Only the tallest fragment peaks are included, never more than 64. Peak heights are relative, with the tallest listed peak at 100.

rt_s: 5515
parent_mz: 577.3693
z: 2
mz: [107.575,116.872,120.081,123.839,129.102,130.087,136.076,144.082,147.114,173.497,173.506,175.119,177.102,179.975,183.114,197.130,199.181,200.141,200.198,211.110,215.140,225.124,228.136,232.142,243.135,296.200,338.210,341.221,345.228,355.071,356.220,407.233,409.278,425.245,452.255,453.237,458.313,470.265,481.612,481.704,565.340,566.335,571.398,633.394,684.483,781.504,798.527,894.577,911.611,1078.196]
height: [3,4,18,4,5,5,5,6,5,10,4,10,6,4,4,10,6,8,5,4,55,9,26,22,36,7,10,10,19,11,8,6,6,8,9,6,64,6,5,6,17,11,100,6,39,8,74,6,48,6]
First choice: ELLNIILLGR (99%)
Mods: none | Calculated monoisotopic mass: 1152.7230 Da | Error: +0.9 ppm | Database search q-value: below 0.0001 | Protein match: GTPase IMAP family member 8 (Gimap8, Q75N62) | Protein positions: 474-483 | Species: Mus musculus | Measured neutral mass: 1152.724 Da
Peak labels:
y5: 571.398
y7: 798.527
y4: 458.313
a2: 215.140
y8: 911.611
y6: 684.483
b2: 243.135
int. LN: 228.136
y2: 232.142
y3: 345.228
b5-H2O: 565.340
int. LLN: 341.221
b3-H2O: 338.210
y1: 175.119
b2-H2O: 225.124
b4-H2O: 452.255
b3: 356.220
y7-NH3: 781.504
int. LN-CO: 200.141
y8-NH3: 894.577
b4: 470.265
b4-NH3: 453.237

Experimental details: The sample was sourced from Mus musculus. The sample: material: CD4+ T cells. Proteins were proteolysed with trypsin. Analysis was carried out on Orbitrap Fusion.